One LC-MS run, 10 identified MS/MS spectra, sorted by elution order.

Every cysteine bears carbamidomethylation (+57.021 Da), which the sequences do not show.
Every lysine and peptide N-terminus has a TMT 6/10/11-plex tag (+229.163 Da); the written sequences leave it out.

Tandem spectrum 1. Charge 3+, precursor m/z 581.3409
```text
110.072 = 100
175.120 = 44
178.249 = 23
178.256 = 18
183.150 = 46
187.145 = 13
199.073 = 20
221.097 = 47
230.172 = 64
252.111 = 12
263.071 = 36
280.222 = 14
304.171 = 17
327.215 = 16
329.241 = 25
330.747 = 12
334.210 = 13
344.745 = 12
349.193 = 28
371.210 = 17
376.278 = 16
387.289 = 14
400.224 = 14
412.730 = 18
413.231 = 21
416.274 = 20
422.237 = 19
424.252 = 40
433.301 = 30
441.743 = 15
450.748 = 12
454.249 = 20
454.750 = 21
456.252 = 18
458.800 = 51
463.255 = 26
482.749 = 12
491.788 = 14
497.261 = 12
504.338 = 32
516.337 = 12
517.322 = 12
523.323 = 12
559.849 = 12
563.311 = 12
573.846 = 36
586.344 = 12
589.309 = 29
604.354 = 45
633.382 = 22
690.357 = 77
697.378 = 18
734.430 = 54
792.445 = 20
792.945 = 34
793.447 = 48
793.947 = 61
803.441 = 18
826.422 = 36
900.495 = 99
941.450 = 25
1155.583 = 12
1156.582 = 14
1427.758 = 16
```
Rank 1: KTIDETVHNAR (almost certain, 99%)
Molecular formula: C69[13C]8H130N20[15N]2O23
Mass error: +6.9 ppm
Matched intensity: 27%
Bond coverage: 8 of 10
Assignments:
175.120	y1
497.261	y4
697.378	y6
349.193	y6 2+
826.422	y7
941.450	y8
1155.583	y10
344.745	b2 2+
458.800	b4 2+
523.323	b5 2+
573.846	b6 2+
110.072	Imm-H
230.172	tag ion
1156.582	y10 13C

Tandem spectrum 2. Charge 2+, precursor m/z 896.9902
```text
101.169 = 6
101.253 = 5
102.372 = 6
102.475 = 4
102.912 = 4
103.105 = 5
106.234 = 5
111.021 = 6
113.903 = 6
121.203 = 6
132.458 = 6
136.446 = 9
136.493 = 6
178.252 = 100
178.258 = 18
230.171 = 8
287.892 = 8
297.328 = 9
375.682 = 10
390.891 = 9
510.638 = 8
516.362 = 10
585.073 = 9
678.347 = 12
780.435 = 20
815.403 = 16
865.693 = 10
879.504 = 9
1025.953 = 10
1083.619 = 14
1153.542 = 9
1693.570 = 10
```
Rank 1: NNGYHVVSSTEK (highly likely, 90%)
Molecular formula: C72[13C]8H127N19[15N]2O25
Mass error: +7.7 ppm
Matched intensity: 17%
Bond coverage: 4 of 11
Assignments:
780.435	y5
879.504	y6
678.347	b4
815.403	b5
230.171	tag ion

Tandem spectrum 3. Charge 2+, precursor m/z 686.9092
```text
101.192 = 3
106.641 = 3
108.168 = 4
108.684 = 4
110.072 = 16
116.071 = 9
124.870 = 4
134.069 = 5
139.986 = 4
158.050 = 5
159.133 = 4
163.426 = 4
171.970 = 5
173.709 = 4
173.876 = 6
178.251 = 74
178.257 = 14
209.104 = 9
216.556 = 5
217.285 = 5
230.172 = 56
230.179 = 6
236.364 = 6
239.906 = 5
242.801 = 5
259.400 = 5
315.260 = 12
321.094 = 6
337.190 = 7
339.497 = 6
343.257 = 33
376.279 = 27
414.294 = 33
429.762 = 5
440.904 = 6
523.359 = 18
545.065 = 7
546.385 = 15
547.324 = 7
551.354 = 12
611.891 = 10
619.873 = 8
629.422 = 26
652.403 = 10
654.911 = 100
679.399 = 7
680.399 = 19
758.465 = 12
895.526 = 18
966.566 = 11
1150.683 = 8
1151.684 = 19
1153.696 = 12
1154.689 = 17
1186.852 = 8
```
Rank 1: LAHEM(ox)GIK (almost certain, 99%)
Molecular formula: C55[13C]8H107N13[15N]2O16S
Mass error: +6.4 ppm
Matched intensity: 56%
Bond coverage: 6 of 7
Assignments:
376.279	y1
546.385	y3
343.257	b1
414.294	b2
551.354	b3
680.399	b4
629.422	y4-CH4SO
758.465	y5-CH4SO
895.526	y6-CH4SO
966.566	y7-CH4SO
315.260	a1
523.359	a3
652.403	a4
654.911	precursor-CH4SO 2+
110.072	Imm-H
230.172	tag ion

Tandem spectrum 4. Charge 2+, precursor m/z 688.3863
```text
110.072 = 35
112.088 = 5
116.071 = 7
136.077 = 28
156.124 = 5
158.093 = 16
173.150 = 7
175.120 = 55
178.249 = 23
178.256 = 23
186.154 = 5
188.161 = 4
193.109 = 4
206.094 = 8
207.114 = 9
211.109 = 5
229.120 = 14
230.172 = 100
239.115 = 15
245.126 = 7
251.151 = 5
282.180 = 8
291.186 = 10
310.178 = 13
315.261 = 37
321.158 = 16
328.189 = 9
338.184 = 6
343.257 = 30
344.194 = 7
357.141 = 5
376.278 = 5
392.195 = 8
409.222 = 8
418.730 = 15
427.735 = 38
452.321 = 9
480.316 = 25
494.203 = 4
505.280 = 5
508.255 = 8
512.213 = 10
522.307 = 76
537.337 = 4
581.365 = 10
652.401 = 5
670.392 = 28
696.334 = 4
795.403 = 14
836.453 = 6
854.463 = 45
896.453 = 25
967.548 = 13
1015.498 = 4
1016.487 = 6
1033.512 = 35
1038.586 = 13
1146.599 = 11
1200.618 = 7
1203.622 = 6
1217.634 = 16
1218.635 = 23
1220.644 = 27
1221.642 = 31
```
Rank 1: LHTASDLAYR (almost certain, 99%)
Molecular formula: C58[13C]4H99N16[15N]O18
Mass error: +8.9 ppm
Matched intensity: 68%
Bond coverage: 8 of 9
Assignments:
175.120	y1
338.184	y2
409.222	y3
522.307	y4
795.403	y7
896.453	y8
1033.512	y9
343.257	b1
480.316	b2
581.365	b3
652.401	b4
854.463	b6
427.735	b6 2+
967.548	b7
1038.586	b8
158.093	y1-NH3
321.158	y2-NH3
392.195	y3-NH3
505.280	y4-NH3
1015.498	y9-H2O
1016.487	y9-NH3
508.255	y9-H2O 2+
836.453	b6-H2O
418.730	b6-H2O 2+
315.261	a1
452.321	a2
229.120	int. DL
239.115	int. HT
110.072	Imm-H
112.088	Imm-R-NH3
136.077	Imm-Y
230.172	tag ion

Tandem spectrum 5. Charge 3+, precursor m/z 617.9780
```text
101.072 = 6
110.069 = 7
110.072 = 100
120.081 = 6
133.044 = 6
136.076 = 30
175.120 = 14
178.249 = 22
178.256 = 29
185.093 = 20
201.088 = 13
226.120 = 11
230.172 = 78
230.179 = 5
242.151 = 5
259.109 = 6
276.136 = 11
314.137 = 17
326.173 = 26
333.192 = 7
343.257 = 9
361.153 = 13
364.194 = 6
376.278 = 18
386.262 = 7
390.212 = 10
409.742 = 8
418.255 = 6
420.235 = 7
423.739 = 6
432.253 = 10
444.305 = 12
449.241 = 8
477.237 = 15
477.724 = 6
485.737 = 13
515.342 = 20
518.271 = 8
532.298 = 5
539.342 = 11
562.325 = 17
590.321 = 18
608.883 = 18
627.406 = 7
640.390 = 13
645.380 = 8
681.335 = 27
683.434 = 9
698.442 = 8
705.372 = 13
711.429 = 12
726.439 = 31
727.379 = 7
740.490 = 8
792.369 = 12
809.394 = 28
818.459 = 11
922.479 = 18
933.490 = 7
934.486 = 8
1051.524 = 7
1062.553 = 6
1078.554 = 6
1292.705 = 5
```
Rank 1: SCIHQDLGIYM(ox)NR (highly likely, 90%)
Molecular formula: C75[13C]4H127N22[15N]O24S2
Mass error: +8.2 ppm
Matched intensity: 38%
Bond coverage: 5 of 12
Assignments:
175.120	y1
477.237	b2
590.321	b3
727.379	b4
364.194	b4 2+
485.737	b6 2+
705.372	y6-CH4SO
818.459	y7-CH4SO
933.490	y8-CH4SO
449.241	a2
562.325	a3
101.072	Imm-Q
110.072	Imm-H
133.044	Imm-C(cam)
136.076	Imm-Y
230.172	tag ion

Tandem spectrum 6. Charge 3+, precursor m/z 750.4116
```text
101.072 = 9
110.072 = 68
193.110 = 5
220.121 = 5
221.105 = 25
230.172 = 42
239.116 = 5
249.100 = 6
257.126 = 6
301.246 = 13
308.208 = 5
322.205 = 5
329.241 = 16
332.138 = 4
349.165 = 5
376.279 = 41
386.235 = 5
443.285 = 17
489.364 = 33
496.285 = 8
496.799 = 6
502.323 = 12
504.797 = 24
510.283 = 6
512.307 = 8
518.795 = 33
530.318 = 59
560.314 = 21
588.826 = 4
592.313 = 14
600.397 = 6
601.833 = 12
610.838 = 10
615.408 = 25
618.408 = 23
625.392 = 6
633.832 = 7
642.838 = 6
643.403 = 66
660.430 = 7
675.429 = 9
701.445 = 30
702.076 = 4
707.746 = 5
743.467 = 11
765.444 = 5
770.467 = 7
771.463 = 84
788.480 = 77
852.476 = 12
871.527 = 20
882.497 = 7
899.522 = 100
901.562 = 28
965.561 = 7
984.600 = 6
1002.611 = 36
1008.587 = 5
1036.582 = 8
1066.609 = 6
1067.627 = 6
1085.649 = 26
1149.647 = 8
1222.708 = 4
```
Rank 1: VNSIQQHM(ox)TLSM(ox)ELK (almost certain, 99%)
Molecular formula: C90[13C]8H167N23[15N]2O30S2
Mass error: +7.5 ppm
Matched intensity: 81%
Bond coverage: 14 of 14
Assignments:
376.279	y1
489.364	y2
618.408	y3
765.444	y4
852.476	y5
965.561	y6
1066.609	y7
329.241	b1
443.285	b2
530.318	b3
643.403	b4
771.463	b5
899.522	b6
1036.582	b7
518.795	b7 2+
592.313	b8 2+
642.838	b9 2+
600.397	y3-H2O
701.445	y4-CH4SO
788.480	y5-CH4SO
901.562	y6-CH4SO
1002.611	y7-CH4SO
1149.647	y8-CH4SO
512.307	b3-H2O
625.392	b4-H2O
882.497	b6-NH3
510.283	b7-NH3 2+
633.832	b9-H2O 2+
301.246	a1
502.323	a3
615.408	a4
743.467	a5
871.527	a6
1008.587	a7
257.126	int. QQ
101.072	Imm-Q
110.072	Imm-H
230.172	tag ion

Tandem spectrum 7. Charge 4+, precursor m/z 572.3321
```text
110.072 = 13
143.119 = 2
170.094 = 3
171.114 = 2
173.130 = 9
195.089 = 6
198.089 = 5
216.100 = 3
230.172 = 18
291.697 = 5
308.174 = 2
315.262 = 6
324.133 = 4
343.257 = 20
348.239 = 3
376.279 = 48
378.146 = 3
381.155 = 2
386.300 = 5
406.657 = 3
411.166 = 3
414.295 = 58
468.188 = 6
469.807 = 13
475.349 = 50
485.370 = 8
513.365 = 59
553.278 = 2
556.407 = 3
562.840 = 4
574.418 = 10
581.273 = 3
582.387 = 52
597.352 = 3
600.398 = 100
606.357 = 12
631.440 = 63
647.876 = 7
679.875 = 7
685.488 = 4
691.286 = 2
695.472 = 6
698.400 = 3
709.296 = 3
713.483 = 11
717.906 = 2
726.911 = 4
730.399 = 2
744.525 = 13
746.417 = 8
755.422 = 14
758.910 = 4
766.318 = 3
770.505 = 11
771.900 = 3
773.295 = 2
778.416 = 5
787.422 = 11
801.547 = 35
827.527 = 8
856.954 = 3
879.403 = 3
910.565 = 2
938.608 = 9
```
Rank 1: LAVSLGGTM(ox)SGEHGIGVVK (almost certain, 99%)
Molecular formula: C94[13C]8H174N24[15N]2O30S
Mass error: +7.6 ppm
Matched intensity: 93%
Bond coverage: 17 of 18
Assignments:
376.279	y1
475.349	y2
574.418	y3
631.440	y4
744.525	y5
801.547	y6
938.608	y7
469.807	y7 2+
562.840	y9 2+
606.357	y10 2+
679.875	y11 2+
730.399	y12 2+
758.910	y13 2+
787.422	y14 2+
343.257	b1
414.295	b2
513.365	b3
600.398	b4
713.483	b5
770.505	b6
827.527	b7
771.900	b14 2+
856.954	b16 2+
556.407	y3-H2O
597.352	y10-H2O 2+
647.876	y11-CH4SO 2+
698.400	y12-CH4SO 2+
726.911	y13-CH4SO 2+
755.422	y14-CH4SO 2+
778.416	y14-H2O 2+
582.387	b4-H2O
695.472	b5-H2O
910.565	b8-H2O
315.262	a1
386.300	a2
485.370	a3
685.488	a5
143.119	int. AV-CO
171.114	int. AV
195.089	int. HG
198.089	int. GGT-H2O
216.100	int. GGT
308.174	int. HGI
324.133	int. GEH
381.155	int. GEHG
411.166	int. SGEH
110.072	Imm-H
230.172	tag ion

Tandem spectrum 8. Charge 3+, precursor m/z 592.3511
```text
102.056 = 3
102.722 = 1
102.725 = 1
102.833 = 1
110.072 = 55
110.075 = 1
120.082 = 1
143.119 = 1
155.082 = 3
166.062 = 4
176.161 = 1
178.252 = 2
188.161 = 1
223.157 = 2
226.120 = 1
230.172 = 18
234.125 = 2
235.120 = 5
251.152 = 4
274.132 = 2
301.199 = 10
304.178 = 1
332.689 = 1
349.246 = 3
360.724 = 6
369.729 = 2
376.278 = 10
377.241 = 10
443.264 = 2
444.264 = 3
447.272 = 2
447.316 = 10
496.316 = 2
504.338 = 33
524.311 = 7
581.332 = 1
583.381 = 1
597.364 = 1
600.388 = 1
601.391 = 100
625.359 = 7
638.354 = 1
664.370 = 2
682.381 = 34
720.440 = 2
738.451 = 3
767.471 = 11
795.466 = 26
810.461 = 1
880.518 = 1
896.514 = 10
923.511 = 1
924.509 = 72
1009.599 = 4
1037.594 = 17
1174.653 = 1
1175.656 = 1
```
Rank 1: FFTGIEIHPGAK (almost certain, 99%)
Molecular formula: C79[13C]8H133N17[15N]2O20
Mass error: +7.4 ppm
Matched intensity: 92%
Bond coverage: 11 of 11
Assignments:
376.278	y1
447.316	y2
504.338	y3
601.391	y4
301.199	y4 2+
738.451	y5
369.729	y5 2+
377.241	b1
524.311	b2
625.359	b3
682.381	b4
795.466	b5
924.509	b6
1037.594	b7
1174.653	b8
583.381	y4-H2O
664.370	b4-H2O
349.246	a1
496.316	a2
597.364	a3
767.471	a5
896.514	a6
1009.599	a7
155.082	int. PG
223.157	int. IH-CO
226.120	int. PGA
235.120	int. HP
251.152	int. IH
102.056	Imm-E
110.072	Imm-H
120.082	Imm-F
230.172	tag ion
1175.656	b8 13C

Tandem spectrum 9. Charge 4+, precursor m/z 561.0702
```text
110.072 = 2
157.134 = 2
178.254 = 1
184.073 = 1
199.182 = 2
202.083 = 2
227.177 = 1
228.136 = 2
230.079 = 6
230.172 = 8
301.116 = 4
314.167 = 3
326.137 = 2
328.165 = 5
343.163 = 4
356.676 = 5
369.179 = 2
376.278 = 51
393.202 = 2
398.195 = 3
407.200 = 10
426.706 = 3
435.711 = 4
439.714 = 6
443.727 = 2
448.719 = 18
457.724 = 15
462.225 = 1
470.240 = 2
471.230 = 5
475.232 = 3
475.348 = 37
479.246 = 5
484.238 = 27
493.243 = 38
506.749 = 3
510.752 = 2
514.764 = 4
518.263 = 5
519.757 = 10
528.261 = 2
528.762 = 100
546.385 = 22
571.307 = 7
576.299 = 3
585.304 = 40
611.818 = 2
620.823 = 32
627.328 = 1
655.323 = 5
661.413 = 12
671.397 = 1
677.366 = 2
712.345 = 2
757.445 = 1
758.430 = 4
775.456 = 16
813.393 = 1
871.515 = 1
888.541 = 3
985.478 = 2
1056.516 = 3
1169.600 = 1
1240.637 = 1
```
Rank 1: CGAHGTTAALALLNDAVK (almost certain, 99%)
Molecular formula: C91[13C]8H167N25[15N]2O29S
Mass error: +7.3 ppm
Matched intensity: 89%
Bond coverage: 15 of 17
Assignments:
376.278	y1
475.348	y2
546.385	y3
661.413	y4
775.456	y5
888.541	y6
518.263	b3
655.323	b4
328.165	b4 2+
712.345	b5
356.676	b5 2+
813.393	b6
407.200	b6 2+
457.724	b7 2+
985.478	b8
493.243	b8 2+
1056.516	b9
528.762	b9 2+
1169.600	b10
585.304	b10 2+
1240.637	b11
620.823	b11 2+
677.366	b12 2+
757.445	y5-H2O
758.430	y5-NH3
871.515	y6-NH3
398.195	b6-H2O 2+
448.719	b7-H2O 2+
484.238	b8-H2O 2+
519.757	b9-H2O 2+
576.299	b10-H2O 2+
611.818	b11-H2O 2+
627.328	a4
199.182	int. LL-CO
202.083	int. ND-CO
227.177	int. LL
228.136	int. LN
230.079	int. ND
301.116	int. NDA
343.163	int. LND
110.072	Imm-H
230.172	tag ion

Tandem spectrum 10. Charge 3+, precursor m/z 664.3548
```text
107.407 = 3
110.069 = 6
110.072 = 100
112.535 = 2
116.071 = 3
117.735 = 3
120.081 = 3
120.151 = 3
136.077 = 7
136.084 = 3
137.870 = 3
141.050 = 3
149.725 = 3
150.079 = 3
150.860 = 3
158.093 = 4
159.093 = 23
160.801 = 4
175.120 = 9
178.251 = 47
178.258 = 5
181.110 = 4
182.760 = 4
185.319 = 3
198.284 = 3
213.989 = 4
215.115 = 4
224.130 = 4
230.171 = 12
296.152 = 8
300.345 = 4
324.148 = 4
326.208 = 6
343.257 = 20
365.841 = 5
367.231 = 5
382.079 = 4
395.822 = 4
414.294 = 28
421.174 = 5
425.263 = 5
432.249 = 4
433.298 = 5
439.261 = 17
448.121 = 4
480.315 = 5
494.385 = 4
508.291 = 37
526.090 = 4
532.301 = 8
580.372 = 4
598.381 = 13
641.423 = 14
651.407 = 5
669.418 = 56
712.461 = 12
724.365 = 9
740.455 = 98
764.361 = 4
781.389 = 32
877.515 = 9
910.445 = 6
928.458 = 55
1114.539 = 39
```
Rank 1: LAPSAAHWFGTDYLGR (almost certain, 99%)
Molecular formula: C90[13C]4H136N23[15N]O24
Mass error: +8.1 ppm
Matched intensity: 79%
Bond coverage: 11 of 15
Assignments:
175.120	y1
508.291	y4
724.365	y6
781.389	y7
928.458	y8
1114.539	y9
343.257	b1
414.294	b2
598.381	b4
669.418	b5
740.455	b6
877.515	b7
439.261	b7 2+
532.301	b8 2+
158.093	y1-NH3
215.115	y2-NH3
764.361	y7-NH3
910.445	y8-H2O
580.372	b4-H2O
651.407	b5-H2O
641.423	a5
712.461	a6
296.152	int. HW-CO
324.148	int. HW
421.174	int. FGTD
110.072	Imm-H
120.081	Imm-F
136.077	Imm-Y
159.093	Imm-W
230.171	tag ion

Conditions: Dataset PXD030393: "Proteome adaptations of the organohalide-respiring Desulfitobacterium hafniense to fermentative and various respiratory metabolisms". Organism: Desulfitobacterium hafniense DCB-2. Sample details: strain: DCB-2; material: cells; extract: OFF-Gel peptide fraction; fraction: 09. The protease used was trypsin. Run on Orbitrap Fusion Lumos, fragmented with HCD.